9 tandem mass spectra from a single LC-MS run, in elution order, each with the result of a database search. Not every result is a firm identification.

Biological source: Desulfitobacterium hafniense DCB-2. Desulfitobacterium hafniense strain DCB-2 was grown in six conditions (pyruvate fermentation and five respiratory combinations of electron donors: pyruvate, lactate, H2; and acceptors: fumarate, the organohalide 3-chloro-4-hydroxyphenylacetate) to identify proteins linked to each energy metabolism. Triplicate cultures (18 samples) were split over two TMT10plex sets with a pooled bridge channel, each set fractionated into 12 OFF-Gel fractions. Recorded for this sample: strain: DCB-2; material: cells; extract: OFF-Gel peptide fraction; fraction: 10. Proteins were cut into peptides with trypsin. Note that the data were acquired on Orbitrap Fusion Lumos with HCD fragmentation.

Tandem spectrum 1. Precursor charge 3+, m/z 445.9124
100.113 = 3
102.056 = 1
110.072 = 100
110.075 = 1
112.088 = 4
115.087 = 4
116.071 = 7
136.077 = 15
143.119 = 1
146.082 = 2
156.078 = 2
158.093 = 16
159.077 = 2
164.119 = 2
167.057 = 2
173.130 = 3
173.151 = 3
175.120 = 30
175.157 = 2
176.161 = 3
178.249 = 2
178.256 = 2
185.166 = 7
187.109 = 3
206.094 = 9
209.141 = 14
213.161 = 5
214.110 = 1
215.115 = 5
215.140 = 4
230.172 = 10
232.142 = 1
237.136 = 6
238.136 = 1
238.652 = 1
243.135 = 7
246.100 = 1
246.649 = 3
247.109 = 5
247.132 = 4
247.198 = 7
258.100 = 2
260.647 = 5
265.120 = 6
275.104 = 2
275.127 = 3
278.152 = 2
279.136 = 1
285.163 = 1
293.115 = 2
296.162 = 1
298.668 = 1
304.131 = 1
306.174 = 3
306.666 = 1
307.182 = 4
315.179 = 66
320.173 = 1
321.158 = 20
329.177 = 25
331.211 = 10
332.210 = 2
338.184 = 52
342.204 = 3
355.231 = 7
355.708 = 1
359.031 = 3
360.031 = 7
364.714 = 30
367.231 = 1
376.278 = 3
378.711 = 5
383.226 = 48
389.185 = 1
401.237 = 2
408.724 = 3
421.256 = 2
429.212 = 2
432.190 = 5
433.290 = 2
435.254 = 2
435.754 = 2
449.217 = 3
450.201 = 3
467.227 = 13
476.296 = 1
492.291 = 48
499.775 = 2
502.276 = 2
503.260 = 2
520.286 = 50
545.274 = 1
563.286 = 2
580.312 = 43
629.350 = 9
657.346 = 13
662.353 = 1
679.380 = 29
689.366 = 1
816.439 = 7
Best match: [TMT6plex]-H[Oxidation]HHVIEYR (favoured, 65%); or [TMT6plex]-HH[Oxidation]HVIEYR (outside chance, 5%)
These differ only in where the modification sits.
Measured neutral mass: 1334.715 Da
Fragment ions (first sequence): E immonium 102.056 | H immonium 110.072 | R-NH3 immonium 112.088 | Y immonium 136.077 | y1-NH3 158.093 | y1 175.120 | internal VI-CO 185.166 | internal HV-CO 209.141 | internal VI 213.161 | internal IE-CO 215.140 | intact tag 230.172 | internal HV 237.136 | internal IE 243.135 | internal HH-CO 247.132 | b2^2+ 260.647 | internal EY-CO 265.120 | internal EY-H2O 275.104 | internal HH 275.127 | internal EY 293.115 | b3-H2O^2+ 320.173 | y2-NH3 321.158 | b3^2+ 329.177 | y2 338.184 | internal VIE 342.204 | a1 355.231 | b4^2+ 378.711 | b1 383.226 | y6^2+ 408.724 | b5^2+ 435.254 | b5^2+ iso1 435.754 | y3-H2O 449.217 | y3-NH3 450.201 | y3 467.227 | a2 492.291 | b6^2+ 499.775 | b2-H2O 502.276 | b2 520.286 | y4-NH3 563.286 | y4 580.312 | a3 629.350 | b3 657.346 | y5-NH3 662.353 | y5 679.380 | y6 816.439

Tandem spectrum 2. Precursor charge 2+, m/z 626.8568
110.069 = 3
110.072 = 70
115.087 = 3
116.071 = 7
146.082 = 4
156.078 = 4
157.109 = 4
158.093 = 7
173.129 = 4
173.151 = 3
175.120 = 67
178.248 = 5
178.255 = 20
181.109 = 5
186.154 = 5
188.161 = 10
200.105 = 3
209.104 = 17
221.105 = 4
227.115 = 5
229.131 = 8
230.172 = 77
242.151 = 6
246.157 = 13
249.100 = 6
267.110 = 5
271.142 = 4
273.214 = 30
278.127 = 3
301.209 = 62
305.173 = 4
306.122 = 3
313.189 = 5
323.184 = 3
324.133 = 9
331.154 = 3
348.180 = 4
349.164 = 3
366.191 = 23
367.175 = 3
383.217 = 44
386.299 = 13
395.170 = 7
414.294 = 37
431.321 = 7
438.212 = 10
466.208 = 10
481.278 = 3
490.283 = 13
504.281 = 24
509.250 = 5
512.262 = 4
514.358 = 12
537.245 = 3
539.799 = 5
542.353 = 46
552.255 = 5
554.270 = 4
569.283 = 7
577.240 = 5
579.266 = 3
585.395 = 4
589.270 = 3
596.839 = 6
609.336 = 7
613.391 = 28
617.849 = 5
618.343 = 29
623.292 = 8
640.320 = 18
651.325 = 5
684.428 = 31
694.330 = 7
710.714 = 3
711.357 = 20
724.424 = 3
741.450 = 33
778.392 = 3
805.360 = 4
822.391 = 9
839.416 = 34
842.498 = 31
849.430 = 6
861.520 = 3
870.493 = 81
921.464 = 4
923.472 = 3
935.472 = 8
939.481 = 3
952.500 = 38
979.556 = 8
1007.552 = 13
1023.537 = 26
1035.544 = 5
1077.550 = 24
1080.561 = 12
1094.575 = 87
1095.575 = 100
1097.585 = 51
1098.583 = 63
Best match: [TMT6plex]-ALQAAGEHAR (secure, 99%)
Precursor error: +8.3 ppm
Explained intensity: 64%
Bonds covered: 9 of 9
Source protein: Riboflavin biosynthesis protein RibD (Dhaf_2808, B8FXB3)
Organism: Desulfitobacterium hafniense
Measured neutral mass: 1251.699 Da
Cleavage: one end was not made by the enzyme
Fragment ions: H immonium 110.072 | y1-H2O 157.109 | y1-NH3 158.093 | y1 175.120 | internal HA-CO 181.109 | internal QA 200.105 | internal HA 209.104 | y2-NH3 229.131 | intact tag 230.172 | internal LQ 242.151 | y2 246.157 | internal EH-H2O 249.100 | internal EH 267.110 | internal QAA 271.142 | a1 273.214 | b1 301.209 | internal GEH-H2O 306.122 | internal LQA 313.189 | internal GEH 324.133 | y3-NH3 366.191 | y3 383.217 | a2 386.299 | internal AGEH 395.170 | b2 414.294 | b8^2+ 504.281 | y4 512.262 | a3 514.358 | b9^2+ 539.799 | b3 542.353 | y5-NH3 552.255 | y5 569.283 | a4 585.395 | b4 613.391 | parent-H2O^2+ 617.849 | parent-NH3^2+ 618.343 | y6-NH3 623.292 | y6 640.320 | b5 684.428 | y7-NH3 694.330 | y7 711.357 | b6-NH3 724.424 | b6 741.450 | y8-NH3 822.391 | y8 839.416 | a7 842.498 | b7 870.493 | y9-NH3 935.472 | y9 952.500 | a8 979.556 | b8 1007.552

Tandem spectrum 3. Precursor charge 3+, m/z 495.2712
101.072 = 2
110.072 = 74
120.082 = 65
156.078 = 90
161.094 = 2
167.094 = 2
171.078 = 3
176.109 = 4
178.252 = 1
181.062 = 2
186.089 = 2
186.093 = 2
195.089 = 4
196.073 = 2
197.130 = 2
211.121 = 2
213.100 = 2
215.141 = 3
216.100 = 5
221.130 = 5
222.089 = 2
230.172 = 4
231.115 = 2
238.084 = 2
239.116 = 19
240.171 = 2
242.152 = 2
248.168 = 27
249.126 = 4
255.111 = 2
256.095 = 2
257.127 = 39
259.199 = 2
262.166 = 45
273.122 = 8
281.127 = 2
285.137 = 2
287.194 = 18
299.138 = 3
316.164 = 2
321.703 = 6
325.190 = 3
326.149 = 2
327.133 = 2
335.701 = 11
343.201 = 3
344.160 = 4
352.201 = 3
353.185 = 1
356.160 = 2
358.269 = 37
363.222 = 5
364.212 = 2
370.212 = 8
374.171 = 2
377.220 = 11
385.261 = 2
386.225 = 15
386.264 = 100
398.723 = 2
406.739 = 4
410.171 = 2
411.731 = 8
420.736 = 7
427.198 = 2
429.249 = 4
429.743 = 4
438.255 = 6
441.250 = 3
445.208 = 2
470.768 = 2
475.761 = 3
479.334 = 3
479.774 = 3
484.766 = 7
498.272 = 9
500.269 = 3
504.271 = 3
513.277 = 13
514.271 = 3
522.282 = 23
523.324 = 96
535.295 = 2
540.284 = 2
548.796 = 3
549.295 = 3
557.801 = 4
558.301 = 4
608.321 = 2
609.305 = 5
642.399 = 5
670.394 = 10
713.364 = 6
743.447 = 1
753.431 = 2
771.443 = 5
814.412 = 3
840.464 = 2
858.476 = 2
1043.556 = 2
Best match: [TMT6plex]-GVHFTSQGALTH (secure, 99%)
Precursor error: +9.1 ppm
Explained intensity: 85%
Bonds covered: 11 of 11
Source protein: Fructose-1,6-bisphosphatase (Dhaf_4837, B8FZ80)
Organism: Desulfitobacterium hafniense
Measured neutral mass: 1482.792 Da
Cleavage: one end was not made by the enzyme
Fragment ions: Q immonium 101.072 | H immonium 110.072 | F immonium 120.082 | y1 156.078 | internal QG 186.089 | internal LT-H2O 197.130 | internal LT 215.141 | internal SQ 216.100 | y4^2+ 221.130 | intact tag 230.172 | internal FT-H2O 231.115 | y2-H2O 239.116 | internal GAL 242.152 | internal FT 249.126 | internal SQG-H2O 255.111 | y2 257.127 | a1 259.199 | b3^2+ 262.166 | internal SQG 273.122 | internal HF 285.137 | b1 287.194 | b4^2+ 335.701 | internal GALT 343.201 | internal SQGA 344.160 | y3-H2O 352.201 | a2 358.269 | y3 370.212 | internal TSQG 374.171 | b5-H2O^2+ 377.220 | b5^2+ 386.225 | b2 386.264 | b6-H2O^2+ 420.736 | b6^2+ 429.743 | y4 441.250 | b7-H2O^2+ 484.766 | y5 498.272 | b8-H2O^2+ 513.277 | b8^2+ 522.282 | b3 523.324 | b9-H2O^2+ 548.796 | b9-H2O^2+ iso1 549.295 | b9^2+ 557.801 | b9^2+ iso1 558.301 | y6-H2O 608.321 | y6-NH3 609.305 | a4 642.399 | b4 670.394 | y7 713.364 | a5 743.447 | b5-H2O 753.431 | b5 771.443 | y8 814.412 | b6-H2O 840.464 | b6 858.476 | b8 1043.556

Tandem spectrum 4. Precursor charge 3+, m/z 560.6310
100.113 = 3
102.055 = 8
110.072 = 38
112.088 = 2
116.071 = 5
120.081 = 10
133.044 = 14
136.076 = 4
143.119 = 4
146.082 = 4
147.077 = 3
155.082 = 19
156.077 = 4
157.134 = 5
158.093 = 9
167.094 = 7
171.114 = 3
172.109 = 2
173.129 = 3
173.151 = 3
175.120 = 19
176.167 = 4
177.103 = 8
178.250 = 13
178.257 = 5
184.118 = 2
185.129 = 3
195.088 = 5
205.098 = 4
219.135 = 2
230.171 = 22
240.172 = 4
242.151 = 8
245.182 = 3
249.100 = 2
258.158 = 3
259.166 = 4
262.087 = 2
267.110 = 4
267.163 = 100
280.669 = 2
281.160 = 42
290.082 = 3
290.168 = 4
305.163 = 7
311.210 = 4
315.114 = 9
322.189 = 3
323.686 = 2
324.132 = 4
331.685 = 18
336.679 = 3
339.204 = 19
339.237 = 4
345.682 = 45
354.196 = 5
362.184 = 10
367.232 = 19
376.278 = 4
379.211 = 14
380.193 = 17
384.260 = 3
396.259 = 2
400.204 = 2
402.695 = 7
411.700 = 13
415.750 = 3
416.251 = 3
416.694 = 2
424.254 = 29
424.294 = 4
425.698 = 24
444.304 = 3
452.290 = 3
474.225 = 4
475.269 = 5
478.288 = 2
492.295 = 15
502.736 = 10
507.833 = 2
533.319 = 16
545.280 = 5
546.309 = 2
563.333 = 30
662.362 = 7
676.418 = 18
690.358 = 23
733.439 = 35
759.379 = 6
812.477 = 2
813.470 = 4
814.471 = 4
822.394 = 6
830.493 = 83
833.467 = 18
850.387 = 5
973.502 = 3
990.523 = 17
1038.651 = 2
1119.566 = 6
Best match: [TMT6plex]-HGHEC[Carbamidomethyl]PGLAIGFR (secure, 99%)
Precursor error: +8.7 ppm
Explained intensity: 71%
Bonds covered: 12 of 12
Source protein: Formylmethanofuran dehydrogenase subunit E region (Dhaf_0346, B8G1P0)
Organism: Desulfitobacterium hafniense
Measured neutral mass: 1678.871 Da
Cleavage: one end was not made by the enzyme
Fragment ions: E immonium 102.055 | H immonium 110.072 | R-NH3 immonium 112.088 | F immonium 120.081 | C(cam) immonium 133.044 | internal GL-CO 143.119 | internal PG 155.082 | internal LA-CO 157.134 | y1-NH3 158.093 | internal GH-CO 167.094 | internal GL 171.114 | y1 175.120 | internal GF-CO 177.103 | b1^2+ 184.118 | internal LA 185.129 | internal GH 195.088 | internal GF 205.098 | intact tag 230.171 | internal GLA 242.151 | internal HE-H2O 249.100 | internal EC[Carbamidomethyl]-CO 262.087 | internal HE 267.110 | b3^2+ 281.160 | internal EC[Carbamidomethyl] 290.082 | y2-NH3 305.163 | internal C[Carbamidomethyl]PG 315.114 | y2 322.189 | internal GHE 324.132 | b4-H2O^2+ 336.679 | internal PGLA 339.204 | a1 339.237 | b4^2+ 345.682 | y3-NH3 362.184 | b1 367.232 | y3 379.211 | a2 396.259 | y8^2+ 415.750 | b5-H2O^2+ 416.694 | b2 424.254 | b5^2+ 425.698 | internal PGLAI 452.290 | b6^2+ 474.225 | y4-NH3 475.269 | y4 492.295 | b7^2+ 502.736 | a3 533.319 | y5-NH3 546.309 | y5 563.333 | a4 662.362 | y6 676.418 | b4 690.358 | y7 733.439 | y8-NH3 813.470 | y8-NH3 iso1 814.471 | a5 822.394 | y8 830.493 | b5 850.387 | y9-NH3 973.502 | y9 990.523 | y10 1119.566

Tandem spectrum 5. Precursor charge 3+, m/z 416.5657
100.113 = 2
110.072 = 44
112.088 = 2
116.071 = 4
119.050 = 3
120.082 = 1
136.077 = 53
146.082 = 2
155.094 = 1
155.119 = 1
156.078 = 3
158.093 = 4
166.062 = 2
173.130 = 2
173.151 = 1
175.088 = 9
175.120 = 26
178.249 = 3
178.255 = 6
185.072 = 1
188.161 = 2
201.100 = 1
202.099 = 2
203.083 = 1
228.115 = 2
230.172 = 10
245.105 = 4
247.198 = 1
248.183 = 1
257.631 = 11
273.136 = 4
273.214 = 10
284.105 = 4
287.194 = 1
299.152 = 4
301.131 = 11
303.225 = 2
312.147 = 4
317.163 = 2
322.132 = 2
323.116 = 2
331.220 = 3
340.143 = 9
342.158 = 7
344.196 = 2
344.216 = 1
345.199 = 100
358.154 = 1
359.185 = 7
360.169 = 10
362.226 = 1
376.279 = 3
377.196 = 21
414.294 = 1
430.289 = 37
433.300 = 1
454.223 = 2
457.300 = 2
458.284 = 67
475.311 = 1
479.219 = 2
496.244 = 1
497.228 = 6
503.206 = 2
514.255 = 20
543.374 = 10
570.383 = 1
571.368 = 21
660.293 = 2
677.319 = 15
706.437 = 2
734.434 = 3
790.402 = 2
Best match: [TMT6plex]-DLIYHW[Oxidation]R (favoured, 75%)
Measured neutral mass: 1246.675 Da
Fragment ions: H immonium 110.072 | R-NH3 immonium 112.088 | Y immonium 136.077 | y1-NH3 158.093 | y1 175.120 | intact tag 230.172 | y3^2+ 257.631 | internal YH-CO 273.136 | internal YH 301.131 | internal HW[Oxidation]-CO 312.147 | internal HW[Oxidation] 340.143 | b1 345.199 | y2-H2O 359.185 | y2-NH3 360.169 | y2 377.196 | a2 430.289 | b2 458.284 | y3-H2O 496.244 | y3-NH3 497.228 | internal YHW[Oxidation] 503.206 | y3 514.255 | a3 543.374 | b3 571.368 | y4-NH3 660.293 | y4 677.319 | a4 706.437 | b4 734.434 | y5 790.402

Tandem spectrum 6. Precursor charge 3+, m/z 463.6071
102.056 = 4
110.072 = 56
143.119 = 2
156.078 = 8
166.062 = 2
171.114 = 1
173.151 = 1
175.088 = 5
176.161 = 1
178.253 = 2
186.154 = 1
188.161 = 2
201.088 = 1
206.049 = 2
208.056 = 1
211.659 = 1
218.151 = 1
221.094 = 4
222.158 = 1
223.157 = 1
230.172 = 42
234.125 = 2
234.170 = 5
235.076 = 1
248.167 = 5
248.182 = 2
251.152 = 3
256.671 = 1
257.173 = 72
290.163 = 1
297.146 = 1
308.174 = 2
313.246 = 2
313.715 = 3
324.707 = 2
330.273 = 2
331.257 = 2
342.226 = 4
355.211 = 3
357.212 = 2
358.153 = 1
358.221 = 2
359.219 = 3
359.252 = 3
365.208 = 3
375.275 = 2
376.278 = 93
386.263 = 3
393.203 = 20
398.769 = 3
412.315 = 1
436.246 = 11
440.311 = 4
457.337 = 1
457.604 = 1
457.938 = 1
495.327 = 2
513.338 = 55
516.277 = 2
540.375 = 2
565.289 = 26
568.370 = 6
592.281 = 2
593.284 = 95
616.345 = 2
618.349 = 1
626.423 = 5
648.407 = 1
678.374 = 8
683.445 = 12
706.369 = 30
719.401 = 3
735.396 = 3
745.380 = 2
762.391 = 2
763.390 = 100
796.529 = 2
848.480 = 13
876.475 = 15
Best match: [TMT6plex]-M[Dioxidation]AELGLHK[TMT6plex] (probable, 90%)
Precursor error: +6.9 ppm
Explained intensity: 87%
Bonds covered: 6 of 7
Source protein: Asparagine--tRNA ligase (asnS, Q24MK1)
Organism: Desulfitobacterium hafniense
Measured neutral mass: 1387.799 Da
Fragment ions: E immonium 102.056 | H immonium 110.072 | internal LG-CO 143.119 | internal LG 171.114 | internal AE 201.088 | internal LH-CO 223.157 | intact tag 230.172 | internal LH 251.152 | y2^2+ 257.173 | internal GLH 308.174 | y3^2+ 313.715 | y4^2+ 342.226 | y1-NH3 359.252 | a1 365.208 | y1 376.278 | b1 393.203 | y5^2+ 398.769 | a2 436.246 | parent-H2O^3+ 457.604 | parent-H2O^3+ iso1 457.938 | y2-H2O 495.327 | y2 513.338 | a3 565.289 | b3 593.284 | y3 626.423 | a4 678.374 | y4 683.445 | b4 706.369 | a5 735.396 | b5-H2O 745.380 | b5 763.390 | y5 796.529 | a6 848.480 | b6 876.475

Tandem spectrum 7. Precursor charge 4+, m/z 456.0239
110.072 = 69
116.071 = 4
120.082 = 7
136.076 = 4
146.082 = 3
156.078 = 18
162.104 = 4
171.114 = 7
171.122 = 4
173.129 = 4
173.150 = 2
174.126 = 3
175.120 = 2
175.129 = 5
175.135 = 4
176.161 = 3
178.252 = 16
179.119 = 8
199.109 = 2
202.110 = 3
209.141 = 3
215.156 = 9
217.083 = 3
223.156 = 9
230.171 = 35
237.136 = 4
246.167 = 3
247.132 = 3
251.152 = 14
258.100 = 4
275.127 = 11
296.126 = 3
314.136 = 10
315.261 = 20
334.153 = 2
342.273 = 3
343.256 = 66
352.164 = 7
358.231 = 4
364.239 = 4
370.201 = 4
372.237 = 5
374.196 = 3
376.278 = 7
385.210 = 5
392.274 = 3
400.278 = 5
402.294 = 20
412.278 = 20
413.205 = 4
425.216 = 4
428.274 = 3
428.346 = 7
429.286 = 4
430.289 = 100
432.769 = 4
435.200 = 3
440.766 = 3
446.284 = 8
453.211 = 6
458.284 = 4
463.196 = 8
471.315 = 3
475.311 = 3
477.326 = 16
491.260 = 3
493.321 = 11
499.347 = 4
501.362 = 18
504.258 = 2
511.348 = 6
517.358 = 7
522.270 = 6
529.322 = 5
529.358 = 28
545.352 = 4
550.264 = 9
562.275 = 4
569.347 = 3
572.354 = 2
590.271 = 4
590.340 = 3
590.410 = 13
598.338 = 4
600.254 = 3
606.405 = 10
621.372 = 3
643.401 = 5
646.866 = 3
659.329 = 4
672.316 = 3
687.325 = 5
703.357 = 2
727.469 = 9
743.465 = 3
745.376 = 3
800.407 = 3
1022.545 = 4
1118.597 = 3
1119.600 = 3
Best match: [TMT6plex]-LSVP[Oxidation]TDVHHLTK[TMT6plex] (outside chance, 30%); or [TMT6plex]-LSVPTDVHH[Oxidation]LTK[TMT6plex] (outside chance, 25%); or [TMT6plex]-LSVPTDVH[Oxidation]HLTK[TMT6plex] (outside chance, 15%)
These differ only in where the modification sits.
Measured neutral mass: 1820.066 Da
Fragment ions (first sequence): H immonium 110.072 | internal VH-CO 209.141 | internal TD 217.083 | internal HL-CO 223.156 | intact tag 230.171 | internal VH 237.136 | internal HH-CO 247.132 | internal HL 251.152 | internal HH 275.127 | a1 315.261 | b1 343.256 | internal DVH 352.164 | y4^2+ 364.239 | internal VHH 374.196 | y1 376.278 | a2 402.294 | b2-H2O 412.278 | b2 430.289 | y5^2+ 432.769 | internal TDVH 453.211 | y2 477.326 | a3 501.362 | b3-H2O 511.348 | b3 529.358 | y8^2+ 590.340 | y3 590.410 | y9^2+ 646.866 | y4 727.469

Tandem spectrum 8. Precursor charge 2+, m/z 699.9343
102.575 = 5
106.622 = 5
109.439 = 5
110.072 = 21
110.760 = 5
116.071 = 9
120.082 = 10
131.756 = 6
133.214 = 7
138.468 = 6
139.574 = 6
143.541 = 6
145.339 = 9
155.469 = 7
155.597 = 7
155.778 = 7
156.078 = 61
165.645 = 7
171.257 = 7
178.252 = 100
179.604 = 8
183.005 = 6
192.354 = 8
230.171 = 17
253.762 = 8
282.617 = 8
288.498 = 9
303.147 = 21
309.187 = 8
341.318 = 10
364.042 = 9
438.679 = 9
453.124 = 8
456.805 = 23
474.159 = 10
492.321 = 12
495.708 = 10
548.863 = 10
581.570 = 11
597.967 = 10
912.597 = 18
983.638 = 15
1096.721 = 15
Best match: [TMT6plex]-LK[TMT6plex]PDALFH (probable, 90%)
Precursor error: +7.4 ppm
Explained intensity: 40%
Bonds covered: 4 of 7
Source protein: Uroporphyrinogen decarboxylase (URO-D) domain-containing protein (Dhaf_4610, B8FXL0)
Organism: Desulfitobacterium hafniense
Measured neutral mass: 1397.854 Da
Cleavage: one end was not made by the enzyme
Fragment ions: H immonium 110.072 | F immonium 120.082 | y1 156.078 | intact tag 230.171 | y2 303.147 | b4^2+ 456.805 | b5^2+ 492.321 | b6^2+ 548.863 | b4 912.597 | b5 983.638 | b6 1096.721

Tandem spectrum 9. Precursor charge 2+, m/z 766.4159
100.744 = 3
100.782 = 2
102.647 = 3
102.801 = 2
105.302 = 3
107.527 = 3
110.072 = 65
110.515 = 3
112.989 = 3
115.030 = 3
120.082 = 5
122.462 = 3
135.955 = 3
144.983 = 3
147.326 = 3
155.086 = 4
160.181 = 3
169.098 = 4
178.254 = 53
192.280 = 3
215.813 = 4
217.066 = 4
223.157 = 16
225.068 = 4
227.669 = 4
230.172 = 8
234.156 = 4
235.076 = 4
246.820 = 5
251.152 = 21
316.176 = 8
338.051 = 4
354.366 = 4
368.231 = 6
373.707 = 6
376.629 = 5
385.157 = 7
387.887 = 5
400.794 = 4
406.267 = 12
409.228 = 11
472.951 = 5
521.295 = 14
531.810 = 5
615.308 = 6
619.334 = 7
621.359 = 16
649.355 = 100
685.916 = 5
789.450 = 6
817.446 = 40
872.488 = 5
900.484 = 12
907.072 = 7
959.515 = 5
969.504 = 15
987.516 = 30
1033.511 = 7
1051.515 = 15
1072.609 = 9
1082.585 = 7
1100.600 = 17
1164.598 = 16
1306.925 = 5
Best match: [TMT6plex]-GFSQPAM[Oxidation]SLHLV (uncertain, 40%)
Measured neutral mass: 1530.817 Da
Fragment ions: H immonium 110.072 | F immonium 120.082 | internal PA 169.098 | internal M[Oxidation]S-H2O 217.066 | internal LH-CO 223.157 | intact tag 230.172 | internal M[Oxidation]S 235.076 | internal LH 251.152 | y3 368.231 | a2 406.267 | b3 521.295 | a4 621.359 | b4 649.355 | a6 789.450 | b6 817.446 | b7-CH4SO 900.484 | b8-CH4SO 987.516 | b8-H2O 1033.511 | b8 1051.515 | b9-CH4SO 1100.600 | b9 1164.598